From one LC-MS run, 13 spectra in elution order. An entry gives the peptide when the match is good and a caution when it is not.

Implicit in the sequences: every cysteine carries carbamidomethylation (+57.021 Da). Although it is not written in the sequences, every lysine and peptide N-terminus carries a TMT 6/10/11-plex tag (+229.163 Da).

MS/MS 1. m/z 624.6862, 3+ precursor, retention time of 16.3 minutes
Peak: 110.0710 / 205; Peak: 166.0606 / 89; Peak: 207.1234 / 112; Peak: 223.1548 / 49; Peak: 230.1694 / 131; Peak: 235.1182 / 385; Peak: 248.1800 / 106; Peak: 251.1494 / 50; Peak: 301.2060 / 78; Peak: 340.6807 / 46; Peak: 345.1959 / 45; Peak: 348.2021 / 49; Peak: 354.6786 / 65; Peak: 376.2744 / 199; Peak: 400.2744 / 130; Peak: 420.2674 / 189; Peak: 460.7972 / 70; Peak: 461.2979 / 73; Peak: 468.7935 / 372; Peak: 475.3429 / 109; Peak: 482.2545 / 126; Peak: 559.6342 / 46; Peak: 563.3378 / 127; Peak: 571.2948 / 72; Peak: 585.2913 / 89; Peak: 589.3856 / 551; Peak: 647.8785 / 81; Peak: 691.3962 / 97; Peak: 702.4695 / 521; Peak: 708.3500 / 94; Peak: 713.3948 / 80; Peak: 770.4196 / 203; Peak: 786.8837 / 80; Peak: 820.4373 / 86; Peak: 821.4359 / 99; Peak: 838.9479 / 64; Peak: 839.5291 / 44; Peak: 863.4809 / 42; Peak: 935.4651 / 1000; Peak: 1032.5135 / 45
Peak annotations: 376.2744 -> y1 +K; 475.3429 -> y2 +V; 589.3856 -> y3 +N; 702.4695 -> y4 +I; 839.5291 -> y5 +H; 420.2674 -> y5²⁺; 468.7935 -> y6²⁺ +P; 301.2060 -> b1 +A; 400.2744 -> b2 +V; 563.3378 -> b3 +Y; 691.3962 -> b4 +Q; 820.4373 -> b5 +E; 935.4651 -> b6 +D; 1032.5135 -> b7 +P; 585.2913 -> b8²⁺ +H; 207.1234 -> int(PH-CO); 223.1548 -> int(HI-CO); 235.1182 -> int(PH); 251.1494 -> int(HI); 348.2021 -> int(PHI); 110.0710 -> imm. H; 230.1694 -> intact tag; 821.4359 -> b5 isotope
What it could be:
1) AVYQEDPHINVK at M+1 | 0.99

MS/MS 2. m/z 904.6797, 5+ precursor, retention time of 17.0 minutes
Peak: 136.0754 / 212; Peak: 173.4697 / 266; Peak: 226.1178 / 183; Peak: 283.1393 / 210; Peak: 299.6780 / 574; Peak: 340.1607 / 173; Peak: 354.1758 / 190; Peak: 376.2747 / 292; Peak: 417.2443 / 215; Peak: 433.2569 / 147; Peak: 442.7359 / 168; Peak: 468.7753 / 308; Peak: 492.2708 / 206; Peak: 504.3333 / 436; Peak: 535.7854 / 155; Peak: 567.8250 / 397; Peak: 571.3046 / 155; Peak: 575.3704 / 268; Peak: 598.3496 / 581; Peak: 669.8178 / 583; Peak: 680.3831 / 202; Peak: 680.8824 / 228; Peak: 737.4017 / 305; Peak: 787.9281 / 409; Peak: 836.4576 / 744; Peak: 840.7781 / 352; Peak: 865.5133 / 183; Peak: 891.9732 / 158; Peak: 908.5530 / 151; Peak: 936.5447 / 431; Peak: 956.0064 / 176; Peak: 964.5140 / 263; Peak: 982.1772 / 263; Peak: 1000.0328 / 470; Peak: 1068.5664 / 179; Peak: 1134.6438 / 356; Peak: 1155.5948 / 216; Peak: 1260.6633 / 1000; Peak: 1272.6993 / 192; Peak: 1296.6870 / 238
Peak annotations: 417.2443 -> y3 +LER; 1068.5664 -> y17²⁺; 1155.5948 -> y19²⁺ +SS; 598.3496 -> b3 +RPD; 299.6780 -> b3²⁺; 865.5133 -> b6 +PAV; 433.2569 -> b6²⁺; 936.5447 -> b7 +A; 468.7753 -> b7²⁺; 1134.6438 -> b9 +PT; 567.8250 -> b9²⁺; 680.3831 -> b11²⁺ +PQ; 737.4017 -> b12²⁺ +N; 787.9281 -> b13²⁺ +T; 836.4576 -> b14²⁺ +P; 964.5140 -> b17²⁺ +ANA; 1000.0328 -> b18²⁺ +A; 1260.6633 -> b23²⁺; 840.7781 -> b23³⁺; 982.1772 -> b27³⁺; 891.9732 -> y14-NH3²⁺; 956.0064 -> b17-NH3²⁺; 908.5530 -> a7; 226.1178 -> int(PQ); 283.1393 -> int(PAN); 340.1607 -> int(PQN); 354.1758 -> int(QQP); 680.8824 -> b11²⁺ isotope
What it could be:
1) RPDPAVAPTPQNTPANAAPISSHAQQPGVASIKEEDLER at M+1 | 0.60
2) RPDPAVAPTPQNTPANAAPISSHAQQ(deam)PGVASIKEEDLER | 0.15
3) RPDPAVAPTPQNTPANAAPISSHAQ(deam)QPGVASIKEEDLER | 0.10
Either deamidation, or the instrument picked a heavier isotope.

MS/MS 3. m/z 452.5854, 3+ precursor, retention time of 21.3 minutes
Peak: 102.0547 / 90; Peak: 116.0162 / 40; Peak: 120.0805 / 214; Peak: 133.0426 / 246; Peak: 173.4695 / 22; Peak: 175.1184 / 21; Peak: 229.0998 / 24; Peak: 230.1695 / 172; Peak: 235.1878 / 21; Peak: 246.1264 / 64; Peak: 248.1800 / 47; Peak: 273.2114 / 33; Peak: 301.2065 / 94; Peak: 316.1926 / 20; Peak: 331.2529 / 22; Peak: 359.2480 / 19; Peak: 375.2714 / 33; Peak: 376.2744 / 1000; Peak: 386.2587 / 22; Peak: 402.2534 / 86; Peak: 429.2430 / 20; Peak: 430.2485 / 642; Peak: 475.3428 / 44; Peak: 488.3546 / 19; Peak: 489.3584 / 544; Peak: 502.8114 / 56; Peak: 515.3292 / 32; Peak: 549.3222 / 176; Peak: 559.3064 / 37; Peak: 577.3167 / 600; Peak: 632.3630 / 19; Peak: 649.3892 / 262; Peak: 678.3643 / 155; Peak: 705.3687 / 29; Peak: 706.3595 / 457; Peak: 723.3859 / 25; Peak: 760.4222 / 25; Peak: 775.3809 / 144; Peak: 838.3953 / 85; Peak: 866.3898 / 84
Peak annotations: 376.2744 -> y1 +K; 489.3584 -> y2 +L; 649.3892 -> y3 +C; 301.2065 -> b1 +A; 430.2485 -> b2 +E; 577.3167 -> b3 +F; 706.3595 -> b4 +E; 866.3898 -> b5 +C; 359.2480 -> y1-NH3; 632.3630 -> y3-NH3; 760.4222 -> y4-H2O; 559.3064 -> b3-H2O; 273.2114 -> a1; 402.2534 -> a2; 549.3222 -> a3; 678.3643 -> a4; 838.3953 -> a5; 102.0547 -> imm. E; 120.0805 -> imm. F; 133.0426 -> imm. C(cam); 230.1695 -> intact tag
What it could be:
1) AEFECLK at M+1 | 0.99

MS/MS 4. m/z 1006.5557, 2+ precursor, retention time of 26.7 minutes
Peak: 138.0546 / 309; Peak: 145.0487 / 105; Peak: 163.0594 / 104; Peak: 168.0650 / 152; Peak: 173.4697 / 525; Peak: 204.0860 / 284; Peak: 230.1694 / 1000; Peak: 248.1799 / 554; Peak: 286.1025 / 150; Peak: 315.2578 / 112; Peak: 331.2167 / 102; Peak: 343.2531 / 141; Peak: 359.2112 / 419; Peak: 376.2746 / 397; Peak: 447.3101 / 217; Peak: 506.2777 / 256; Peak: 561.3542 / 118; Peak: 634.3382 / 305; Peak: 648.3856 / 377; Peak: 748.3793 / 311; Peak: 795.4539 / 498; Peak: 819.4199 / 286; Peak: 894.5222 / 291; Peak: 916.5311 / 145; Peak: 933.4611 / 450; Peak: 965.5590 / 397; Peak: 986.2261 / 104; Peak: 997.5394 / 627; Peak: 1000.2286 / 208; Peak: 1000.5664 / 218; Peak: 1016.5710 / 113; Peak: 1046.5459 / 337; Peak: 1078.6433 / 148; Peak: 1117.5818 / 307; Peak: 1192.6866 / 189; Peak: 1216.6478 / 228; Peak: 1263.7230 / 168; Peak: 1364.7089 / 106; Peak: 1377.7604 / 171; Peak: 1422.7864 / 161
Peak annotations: 376.2746 -> y1 +K; 447.3101 -> y2 +A; 561.3542 -> y3 +N; 648.3856 -> y4 +S; 795.4539 -> y5 +F; 894.5222 -> y6 +V; 965.5590 -> y7 +A; 1078.6433 -> y8 +L; 1192.6866 -> y9 +N; 1263.7230 -> y10 +A; 1377.7604 -> y11 +N; 359.2112 -> b1 +E; 506.2777 -> b2 +F; 634.3382 -> b3 +Q; 748.3793 -> b4 +N; 819.4199 -> b5 +A; 933.4611 -> b6 +N; 1046.5459 -> b7 +L; 1117.5818 -> b8 +A; 1216.6478 -> b9 +V; 331.2167 -> a1; 997.5394 -> p-NH3²⁺; 230.1694 -> intact tag
What it could be:
1) EFQNANLAVFSNAK at M+1 | 0.99

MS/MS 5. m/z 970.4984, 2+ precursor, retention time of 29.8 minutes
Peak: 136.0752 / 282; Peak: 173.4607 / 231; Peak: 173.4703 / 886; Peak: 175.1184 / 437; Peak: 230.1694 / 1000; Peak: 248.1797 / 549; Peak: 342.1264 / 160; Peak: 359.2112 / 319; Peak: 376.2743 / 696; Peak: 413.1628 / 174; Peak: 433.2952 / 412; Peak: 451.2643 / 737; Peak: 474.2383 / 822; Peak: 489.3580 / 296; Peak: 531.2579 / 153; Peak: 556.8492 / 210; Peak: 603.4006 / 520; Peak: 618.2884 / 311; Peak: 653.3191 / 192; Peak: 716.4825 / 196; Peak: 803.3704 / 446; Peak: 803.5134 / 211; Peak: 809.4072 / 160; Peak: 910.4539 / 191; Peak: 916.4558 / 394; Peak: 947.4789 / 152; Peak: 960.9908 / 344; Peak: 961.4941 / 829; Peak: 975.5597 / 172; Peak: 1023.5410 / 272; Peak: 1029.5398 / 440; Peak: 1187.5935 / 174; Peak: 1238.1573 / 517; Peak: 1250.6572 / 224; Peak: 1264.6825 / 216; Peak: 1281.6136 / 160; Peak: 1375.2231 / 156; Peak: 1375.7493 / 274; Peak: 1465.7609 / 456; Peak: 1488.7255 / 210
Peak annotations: 175.1184 -> y1 +R; 451.2643 -> y3 +YI; 653.3191 -> y5 +SD; 809.4072 -> y7 +GV; 910.4539 -> y8 +T; 1023.5410 -> y9 +L; 1250.6572 -> y11 +NL; 1465.7609 -> y14 +GSA; 359.2112 -> b1 +E; 474.2383 -> b2 +D; 531.2579 -> b3 +G; 618.2884 -> b4 +S; 803.3704 -> b6 +AN; 916.4558 -> b7 +L; 1029.5398 -> b8 +L; 1187.5935 -> b10 +TG; 1488.7255 -> b13 +VSD; 960.9908 -> p-H2O²⁺; 961.4941 -> p-NH3²⁺; 136.0752 -> imm. Y; 230.1694 -> intact tag
What it could be:
1) EDGSANLLTGVSDYIR at M+1 | 0.99

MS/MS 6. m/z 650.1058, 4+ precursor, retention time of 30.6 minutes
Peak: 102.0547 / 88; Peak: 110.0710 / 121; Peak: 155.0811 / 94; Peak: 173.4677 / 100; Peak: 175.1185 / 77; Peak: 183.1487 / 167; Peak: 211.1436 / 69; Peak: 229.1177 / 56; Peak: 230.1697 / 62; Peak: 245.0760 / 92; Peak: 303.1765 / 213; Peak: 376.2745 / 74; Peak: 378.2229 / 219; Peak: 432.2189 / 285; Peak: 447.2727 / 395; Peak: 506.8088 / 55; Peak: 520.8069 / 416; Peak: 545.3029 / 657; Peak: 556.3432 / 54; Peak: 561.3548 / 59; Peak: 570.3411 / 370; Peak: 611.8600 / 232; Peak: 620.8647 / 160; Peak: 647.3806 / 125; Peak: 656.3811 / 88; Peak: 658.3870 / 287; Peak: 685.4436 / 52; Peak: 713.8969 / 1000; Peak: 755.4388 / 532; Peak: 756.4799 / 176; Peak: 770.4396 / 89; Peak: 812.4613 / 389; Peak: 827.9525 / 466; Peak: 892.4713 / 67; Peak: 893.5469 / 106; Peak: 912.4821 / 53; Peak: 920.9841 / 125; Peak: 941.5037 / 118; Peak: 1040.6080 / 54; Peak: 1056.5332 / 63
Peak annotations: 175.1185 -> y1 +R; 303.1765 -> y2 +Q; 432.2189 -> y3 +E; 545.3029 -> y4 +I; 658.3870 -> y5 +I; 755.4388 -> y6 +P; 378.2229 -> y6²⁺; 812.4613 -> y7 +G; 941.5037 -> y8 +E; 1056.5332 -> y9 +D; 685.4436 -> b5; 756.4799 -> b6 +A; 893.5469 -> b7 +H; 447.2727 -> b7²⁺; 1040.6080 -> b8 +F; 520.8069 -> b8²⁺; 570.3411 -> b9²⁺ +V; 620.8647 -> b10²⁺ +T; 656.3811 -> b11²⁺ +A; 713.8969 -> b12²⁺ +D; 770.4396 -> b13²⁺ +L; 827.9525 -> b14²⁺ +D; 892.4713 -> b15²⁺ +E; 920.9841 -> b16²⁺ +G; 611.8600 -> b10-H2O²⁺; 647.3806 -> b11-H2O²⁺; 155.0811 -> int(GP); 183.1487 -> int(PI-CO); 211.1436 -> int(PI); 229.1177 -> int(DL); 245.0760 -> int(DE); 102.0547 -> imm. E; 110.0710 -> imm. H; 230.1697 -> intact tag
What it could be:
1) IIGATAHFVTADLDEGPIIEQR at M+2 | 0.99

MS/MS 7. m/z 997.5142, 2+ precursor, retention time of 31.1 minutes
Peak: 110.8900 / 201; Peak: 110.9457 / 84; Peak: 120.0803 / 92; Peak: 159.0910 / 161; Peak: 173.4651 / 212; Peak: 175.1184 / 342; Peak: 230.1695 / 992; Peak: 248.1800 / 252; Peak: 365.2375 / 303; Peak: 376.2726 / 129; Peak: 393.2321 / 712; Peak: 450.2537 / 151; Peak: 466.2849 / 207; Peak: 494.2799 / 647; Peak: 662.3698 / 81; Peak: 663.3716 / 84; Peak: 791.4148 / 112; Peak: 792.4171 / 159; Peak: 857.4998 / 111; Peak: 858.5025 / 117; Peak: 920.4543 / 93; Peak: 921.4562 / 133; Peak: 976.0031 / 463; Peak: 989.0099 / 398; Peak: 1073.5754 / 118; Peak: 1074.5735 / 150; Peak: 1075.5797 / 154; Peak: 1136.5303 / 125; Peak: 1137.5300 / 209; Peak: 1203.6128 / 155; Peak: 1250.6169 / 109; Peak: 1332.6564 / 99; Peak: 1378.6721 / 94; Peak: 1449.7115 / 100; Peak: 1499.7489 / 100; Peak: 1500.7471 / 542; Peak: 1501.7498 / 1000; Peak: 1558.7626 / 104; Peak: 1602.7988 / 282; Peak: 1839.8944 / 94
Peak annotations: 175.1184 -> y1 +R; 857.4998 -> y7; 1073.5754 -> y9 +SE; 1499.7489 -> y13; 393.2321 -> b1 +Y; 494.2799 -> b2 +T; 662.3698 -> b4 +PA; 791.4148 -> b5 +E; 920.4543 -> b6 +E; 1136.5303 -> b8 +SE; 365.2375 -> a1; 466.2849 -> a2; 159.0910 -> imm. W; 230.1695 -> intact tag; 663.3716 -> b4 isotope; 792.4171 -> b5 isotope; 858.5025 -> y7 isotope; 921.4562 -> b6 isotope; 1074.5735 -> y9 isotope; 1075.5797 -> y9 2nd isotope; 1137.5300 -> b8 isotope; 1500.7471 -> y13 isotope
What it could be:
1) YTPAEESEIQAWLAR at M+1 | 0.98

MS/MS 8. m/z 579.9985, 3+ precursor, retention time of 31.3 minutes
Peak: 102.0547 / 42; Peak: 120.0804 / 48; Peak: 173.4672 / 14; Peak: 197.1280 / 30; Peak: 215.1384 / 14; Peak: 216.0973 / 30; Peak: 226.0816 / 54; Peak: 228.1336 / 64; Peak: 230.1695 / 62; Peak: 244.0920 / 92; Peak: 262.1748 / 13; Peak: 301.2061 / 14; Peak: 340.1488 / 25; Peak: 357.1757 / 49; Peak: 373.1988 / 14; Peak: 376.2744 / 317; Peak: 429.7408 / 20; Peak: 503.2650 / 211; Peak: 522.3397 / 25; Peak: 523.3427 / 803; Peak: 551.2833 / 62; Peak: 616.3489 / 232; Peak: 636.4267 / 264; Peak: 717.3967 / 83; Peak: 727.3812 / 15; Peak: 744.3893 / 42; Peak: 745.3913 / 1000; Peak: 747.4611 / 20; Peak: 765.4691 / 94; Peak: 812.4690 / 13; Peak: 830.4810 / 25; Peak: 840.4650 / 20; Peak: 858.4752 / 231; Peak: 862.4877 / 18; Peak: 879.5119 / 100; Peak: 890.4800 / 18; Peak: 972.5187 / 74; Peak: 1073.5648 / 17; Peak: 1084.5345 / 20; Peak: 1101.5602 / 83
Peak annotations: 376.2744 -> y1 +K; 523.3427 -> y2 +F; 262.1748 -> y2²⁺; 636.4267 -> y3 +L; 765.4691 -> y4 +E; 879.5119 -> y5 +N; 301.2061 -> b1 +A; 503.2650 -> b3 +SD; 616.3489 -> b4 +L; 745.3913 -> b5 +E; 858.4752 -> b6 +I; 972.5187 -> b7 +N; 1101.5602 -> b8 +E; 747.4611 -> y4-H2O; 862.4877 -> y5-NH3; 727.3812 -> b5-H2O; 840.4650 -> b6-H2O; 1084.5345 -> b8-NH3; 717.3967 -> a5; 830.4810 -> a6; 1073.5648 -> a8; 216.0973 -> int(NE-CO); 226.0816 -> int(NE-H2O); 228.1336 -> int(IN); 244.0920 -> int(NE); 357.1757 -> int(EIN); 102.0547 -> imm. E; 120.0804 -> imm. F; 230.1695 -> intact tag
What it could be:
1) ASDLEINELFK at M+1 | 0.99

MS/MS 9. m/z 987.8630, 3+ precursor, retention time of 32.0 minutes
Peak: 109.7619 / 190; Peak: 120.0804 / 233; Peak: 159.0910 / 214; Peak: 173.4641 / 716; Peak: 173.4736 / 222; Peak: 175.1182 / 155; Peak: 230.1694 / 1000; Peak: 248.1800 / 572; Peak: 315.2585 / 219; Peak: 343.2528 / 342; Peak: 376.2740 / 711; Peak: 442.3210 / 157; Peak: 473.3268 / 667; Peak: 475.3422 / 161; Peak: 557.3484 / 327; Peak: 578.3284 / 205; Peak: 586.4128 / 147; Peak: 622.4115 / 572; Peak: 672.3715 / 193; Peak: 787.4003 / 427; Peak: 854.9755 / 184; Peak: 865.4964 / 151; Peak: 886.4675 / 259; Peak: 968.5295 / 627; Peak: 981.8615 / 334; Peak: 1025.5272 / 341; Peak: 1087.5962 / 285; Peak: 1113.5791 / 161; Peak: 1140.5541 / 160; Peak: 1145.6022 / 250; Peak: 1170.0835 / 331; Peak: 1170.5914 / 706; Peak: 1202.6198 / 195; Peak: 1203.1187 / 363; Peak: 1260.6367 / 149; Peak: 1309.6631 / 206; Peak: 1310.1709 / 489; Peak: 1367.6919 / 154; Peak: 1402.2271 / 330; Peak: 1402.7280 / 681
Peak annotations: 376.2740 -> y1 +K; 475.3422 -> y2 +V; 622.4115 -> y3 +F; 865.4964 -> y6 +GAD; 1025.5272 -> y7 +C; 1140.5541 -> y8 +D; 1367.6919 -> y10 +NL; 1087.5962 -> y17²⁺; 1202.6198 -> y19²⁺ +DD; 1309.6631 -> y21²⁺ +VN(deam); 343.2528 -> b1 +I; 442.3210 -> b2 +V; 557.3484 -> b3 +N(deam); 672.3715 -> b4 +D; 787.4003 -> b5 +D; 886.4675 -> b6 +V; 578.3284 -> b8²⁺ +LR; 968.5295 -> b15²⁺; 1170.0835 -> b19²⁺; 315.2585 -> a1; 981.8615 -> p-NH3³⁺; 120.0804 -> imm. F; 230.1694 -> intact tag; 1170.5914 -> b19²⁺ isotope; 1203.1187 -> y19²⁺ isotope; 1310.1709 -> y21²⁺ isotope
What it could be:
1) IVN(deam)DDVLRPEVLNLDCGADFVK at M+1 | 0.90

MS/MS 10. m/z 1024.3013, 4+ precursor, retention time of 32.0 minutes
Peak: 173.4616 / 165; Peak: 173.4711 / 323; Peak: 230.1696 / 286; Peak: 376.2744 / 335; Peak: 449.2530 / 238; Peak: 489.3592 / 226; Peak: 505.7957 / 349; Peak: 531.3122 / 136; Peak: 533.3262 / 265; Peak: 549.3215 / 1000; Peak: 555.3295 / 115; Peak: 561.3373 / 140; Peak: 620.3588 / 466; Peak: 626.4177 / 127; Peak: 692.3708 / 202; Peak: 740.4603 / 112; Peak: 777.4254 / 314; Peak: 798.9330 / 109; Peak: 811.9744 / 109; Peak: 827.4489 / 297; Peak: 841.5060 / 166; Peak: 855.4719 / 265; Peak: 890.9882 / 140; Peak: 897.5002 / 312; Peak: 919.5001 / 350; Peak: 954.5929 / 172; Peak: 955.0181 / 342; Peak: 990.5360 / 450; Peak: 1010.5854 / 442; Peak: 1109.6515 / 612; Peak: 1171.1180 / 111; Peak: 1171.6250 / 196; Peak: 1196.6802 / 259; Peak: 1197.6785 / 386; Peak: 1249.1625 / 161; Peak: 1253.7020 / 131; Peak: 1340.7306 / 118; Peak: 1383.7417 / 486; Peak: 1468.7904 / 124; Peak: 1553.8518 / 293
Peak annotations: 376.2744 -> y1 +K; 489.3592 -> y2 +L; 626.4177 -> y3 +H; 740.4603 -> y4 +N; 841.5060 -> y5 +T; 954.5929 -> y6 +L; 1197.6785 -> y9 +GAD; 1383.7417 -> y11 +GE; 692.3708 -> y11²⁺; 1553.8518 -> y13 +GI; 777.4254 -> y13²⁺; 855.4719 -> y15²⁺ +GV; 890.9882 -> y16²⁺ +A; 919.5001 -> y17²⁺ +G; 955.0181 -> y18²⁺ +A; 990.5360 -> y19²⁺ +A; 1171.1180 -> y22²⁺ +M(ox)TL; 1249.1625 -> y24²⁺ +GV; 549.3215 -> b3 +AFT; 897.5002 -> b7; 1010.5854 -> b8 +L; 1109.6515 -> b9 +V; 1196.6802 -> b10 +S; 1253.7020 -> b11 +G; 1340.7306 -> b12 +S; 1468.7904 -> b13 +Q; 531.3122 -> b3-H2O; 561.3373 -> int(PPPGLV); 230.1696 -> intact tag; 1171.6250 -> y22²⁺ isotope
What it could be:
1) AFTPPPGLVSGSQQGVM(ox)TLAAGAGVGIGEGADLTNHLK at M+1 | 0.99

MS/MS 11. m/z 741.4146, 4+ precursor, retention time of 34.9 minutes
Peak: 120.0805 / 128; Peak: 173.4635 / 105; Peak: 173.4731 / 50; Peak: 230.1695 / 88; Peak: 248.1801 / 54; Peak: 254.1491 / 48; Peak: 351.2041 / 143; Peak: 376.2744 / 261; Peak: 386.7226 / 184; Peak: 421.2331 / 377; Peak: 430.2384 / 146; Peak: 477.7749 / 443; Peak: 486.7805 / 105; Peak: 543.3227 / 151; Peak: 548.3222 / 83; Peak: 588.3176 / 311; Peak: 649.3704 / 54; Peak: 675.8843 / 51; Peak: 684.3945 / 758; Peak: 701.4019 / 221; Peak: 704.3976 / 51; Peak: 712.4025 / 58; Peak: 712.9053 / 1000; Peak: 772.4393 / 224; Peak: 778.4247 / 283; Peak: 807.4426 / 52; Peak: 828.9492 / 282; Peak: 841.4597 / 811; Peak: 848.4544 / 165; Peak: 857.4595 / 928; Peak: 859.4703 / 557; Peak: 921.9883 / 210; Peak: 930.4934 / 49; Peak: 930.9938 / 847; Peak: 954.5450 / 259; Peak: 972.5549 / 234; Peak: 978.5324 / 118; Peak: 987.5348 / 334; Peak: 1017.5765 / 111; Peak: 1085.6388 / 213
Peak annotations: 376.2744 -> y1 +K; 548.3222 -> y3 +GD; 649.3704 -> y4 +T; 807.4426 -> y6 +SA; 1017.5765 -> y8 +PL; 684.3945 -> y11²⁺ +PPR; 712.9053 -> y12²⁺ +G; 588.3176 -> b4; 701.4019 -> b5 +L; 772.4393 -> b6 +A; 859.4703 -> b7 +S; 972.5549 -> b8 +I; 1085.6388 -> b9 +L; 675.8843 -> y11-NH3²⁺; 704.3976 -> y12-NH3²⁺; 841.4597 -> b7-H2O; 954.5450 -> b8-H2O; 120.0805 -> imm. F; 230.1695 -> intact tag
What it could be:
1) SAAELASILFGTM(ox)GPPRPLSATGDK at M+1 | 0.90

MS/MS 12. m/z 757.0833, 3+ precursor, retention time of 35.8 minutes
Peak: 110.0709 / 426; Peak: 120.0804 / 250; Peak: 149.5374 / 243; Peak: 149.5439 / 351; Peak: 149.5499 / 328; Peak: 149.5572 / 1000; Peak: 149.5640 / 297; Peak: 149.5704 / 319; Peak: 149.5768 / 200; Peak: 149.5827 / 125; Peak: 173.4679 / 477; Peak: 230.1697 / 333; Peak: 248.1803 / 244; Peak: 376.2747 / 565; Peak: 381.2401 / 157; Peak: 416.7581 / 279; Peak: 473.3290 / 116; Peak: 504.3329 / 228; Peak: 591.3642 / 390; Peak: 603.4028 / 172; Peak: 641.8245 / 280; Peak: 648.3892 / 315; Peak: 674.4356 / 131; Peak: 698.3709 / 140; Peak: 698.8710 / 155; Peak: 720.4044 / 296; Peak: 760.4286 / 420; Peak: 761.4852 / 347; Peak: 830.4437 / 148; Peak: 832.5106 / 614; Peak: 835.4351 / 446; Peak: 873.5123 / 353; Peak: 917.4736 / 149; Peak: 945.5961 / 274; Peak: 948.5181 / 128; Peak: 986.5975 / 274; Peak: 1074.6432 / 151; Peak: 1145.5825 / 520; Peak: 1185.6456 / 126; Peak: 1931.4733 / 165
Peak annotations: 760.4286 -> y7; 873.5123 -> y8 +I; 986.5975 -> y9 +L; 830.4437 -> b6; 917.4736 -> b7 +S; 1145.5825 -> b9 +LD; 641.8245 -> b10²⁺ +H; 698.3709 -> b11²⁺ +L; 473.3290 -> a3; 110.0709 -> imm. H; 230.1697 -> intact tag; 698.8710 -> b11²⁺ isotope
What it could be:
1) LSAAEESLDHLITLVSNAR at M+1 | 0.90

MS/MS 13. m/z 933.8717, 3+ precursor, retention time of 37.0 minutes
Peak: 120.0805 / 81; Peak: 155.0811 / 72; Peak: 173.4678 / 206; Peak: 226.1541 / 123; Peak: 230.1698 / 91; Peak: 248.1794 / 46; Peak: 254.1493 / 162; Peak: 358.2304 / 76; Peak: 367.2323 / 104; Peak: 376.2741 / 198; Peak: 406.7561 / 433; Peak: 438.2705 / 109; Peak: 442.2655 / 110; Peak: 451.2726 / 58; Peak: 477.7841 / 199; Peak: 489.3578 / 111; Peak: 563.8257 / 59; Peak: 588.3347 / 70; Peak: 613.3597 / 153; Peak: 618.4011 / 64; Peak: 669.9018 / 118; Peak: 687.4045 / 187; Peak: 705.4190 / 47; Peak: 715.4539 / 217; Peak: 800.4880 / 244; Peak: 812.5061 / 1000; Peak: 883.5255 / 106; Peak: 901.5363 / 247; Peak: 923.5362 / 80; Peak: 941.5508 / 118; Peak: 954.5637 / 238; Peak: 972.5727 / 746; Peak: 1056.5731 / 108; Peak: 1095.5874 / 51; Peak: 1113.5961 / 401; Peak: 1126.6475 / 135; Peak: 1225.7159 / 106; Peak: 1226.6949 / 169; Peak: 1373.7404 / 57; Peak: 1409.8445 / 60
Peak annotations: 376.2741 -> y1 +K; 489.3578 -> y2 +L; 618.4011 -> y3 +E; 715.4539 -> y4 +P; 358.2304 -> y4²⁺; 812.5061 -> y5 +P; 406.7561 -> y5²⁺; 941.5508 -> y6 +E; 1056.5731 -> y7 +D; 1113.5961 -> y8 +G; 1373.7404 -> y10 +FL; 588.3347 -> b3 +MLN; 687.4045 -> b4 +V; 800.4880 -> b5 +I; 901.5363 -> b6 +T; 972.5727 -> b7 +A; 923.5362 -> y6-H2O; 1095.5874 -> y8-H2O; 883.5255 -> b6-H2O; 954.5637 -> b7-H2O; 120.0805 -> imm. F; 230.1698 -> intact tag
What it could be:
1) MLNVITAP(ox)GVLAFLGDEPPELK at M+1 | 0.90

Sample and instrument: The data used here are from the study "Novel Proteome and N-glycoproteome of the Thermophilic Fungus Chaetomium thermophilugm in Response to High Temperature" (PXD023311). The specimen is from Thermochaetoides thermophila. Experimental condition: strain: CGMCC 3.17990; material: mycelium; medium: CCM medium; time: 3 days growth; temperature: 30, 50 and 55 °C mixed in one TMT set; fraction: 14. The sample was digested using trypsin. Fragmentation by HCD; spectra measured on Q Exactive Plus.